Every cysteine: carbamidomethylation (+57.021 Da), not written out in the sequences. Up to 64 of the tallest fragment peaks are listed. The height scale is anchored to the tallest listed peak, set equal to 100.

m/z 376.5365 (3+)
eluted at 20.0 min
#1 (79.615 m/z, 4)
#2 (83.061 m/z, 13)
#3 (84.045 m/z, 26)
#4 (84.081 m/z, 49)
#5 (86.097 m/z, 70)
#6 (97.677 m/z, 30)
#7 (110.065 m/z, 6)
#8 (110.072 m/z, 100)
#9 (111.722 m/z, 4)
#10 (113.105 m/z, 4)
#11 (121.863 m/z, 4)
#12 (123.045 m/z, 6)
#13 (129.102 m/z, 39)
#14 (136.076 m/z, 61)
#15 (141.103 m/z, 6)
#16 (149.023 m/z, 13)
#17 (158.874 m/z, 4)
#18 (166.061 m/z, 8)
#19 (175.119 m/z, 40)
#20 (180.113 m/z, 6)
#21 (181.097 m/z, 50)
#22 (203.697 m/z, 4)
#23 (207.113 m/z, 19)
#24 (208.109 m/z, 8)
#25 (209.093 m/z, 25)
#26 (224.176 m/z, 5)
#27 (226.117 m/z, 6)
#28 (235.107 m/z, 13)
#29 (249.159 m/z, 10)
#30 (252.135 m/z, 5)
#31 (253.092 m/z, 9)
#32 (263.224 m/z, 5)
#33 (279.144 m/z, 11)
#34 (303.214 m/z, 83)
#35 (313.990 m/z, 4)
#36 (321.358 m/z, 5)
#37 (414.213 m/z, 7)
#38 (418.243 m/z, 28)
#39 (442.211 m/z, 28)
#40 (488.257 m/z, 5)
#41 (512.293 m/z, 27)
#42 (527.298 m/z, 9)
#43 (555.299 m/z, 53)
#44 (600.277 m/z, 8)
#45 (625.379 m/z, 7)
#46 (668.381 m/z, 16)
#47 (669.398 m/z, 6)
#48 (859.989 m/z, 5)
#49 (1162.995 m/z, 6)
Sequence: QPAYIHDKR (99%)
Mods: none
Precursor mass error: -0.6 ppm
Intensity explained: 68%
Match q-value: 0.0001
Neutral mass: 1126.588 Da
Order not fixed by the main ion series: Q1-P2, A3-Y4
Annotated peaks: immonium Q-NH3 = 84.045; immonium K-NH3 = 84.081; immonium L/I = 86.097; immonium H = 110.072; immonium Y = 136.076; y1 = 175.119; int(AY-CO) = 207.113; b2-H2O = 208.109; b2-NH3 = 209.093; b2 = 226.117; int(AY) = 235.107; int(HD) = 253.092; b3-H2O = 279.144; y2 = 303.214; int(YIH) = 414.213; y3 = 418.243; b4-H2O = 442.211; y4 = 555.299; y5 = 668.381

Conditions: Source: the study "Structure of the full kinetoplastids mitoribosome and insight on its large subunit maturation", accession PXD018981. Species in the dataset: Leishmania tarentolae and Trypanosoma cruzi cruzi. Proteins were subjected to digestion with trypsin. Acquisition: HCD on Q Exactive.